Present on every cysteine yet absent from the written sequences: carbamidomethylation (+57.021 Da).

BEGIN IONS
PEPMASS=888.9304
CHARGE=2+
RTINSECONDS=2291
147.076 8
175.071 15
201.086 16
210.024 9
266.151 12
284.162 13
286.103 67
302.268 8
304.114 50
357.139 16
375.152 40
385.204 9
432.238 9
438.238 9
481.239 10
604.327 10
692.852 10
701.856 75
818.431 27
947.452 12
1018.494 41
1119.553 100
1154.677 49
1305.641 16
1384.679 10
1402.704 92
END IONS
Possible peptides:
- SSEAPSVTAEDVTADVAK 99%
Elemental formula: C73H121N19O32; Calculated mass: 1775.8425 Da; Error: +2.1 ppm; Bond coverage: 10 of 17; Protein: HEPN domain-containing protein (RAM_41340, A0A9R0P5T4); Precursor neutral mass: 1775.846 Da; Order taken from the database: S6-V7, D11-V12, T13-A14, D15-K18
Peak identities: 147.076: a2 | 175.071: b2 | 201.086: EA internal | 266.151: PSV-H2O internal | 284.162: PSV internal | 286.103: b3-H2O | 304.114: b3 | 357.139: b4-H2O | 375.152: b4 | 432.238: y4 | 604.327: y6 | 692.852: y14-H2O++ | 701.856: y14++ | 818.431: y8 | 947.452: y9 | 1018.494: y10 | 1119.553: y11 | 1305.641: y13 | 1384.679: y14-H2O | 1402.704: y14

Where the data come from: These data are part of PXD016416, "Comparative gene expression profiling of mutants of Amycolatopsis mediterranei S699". The sample is from Amycolatopsis mediterranei S699. Recorded for this sample: material: cells. Proteins were subjected to digestion with trypsin. The instrument in this experiment was Q Exactive.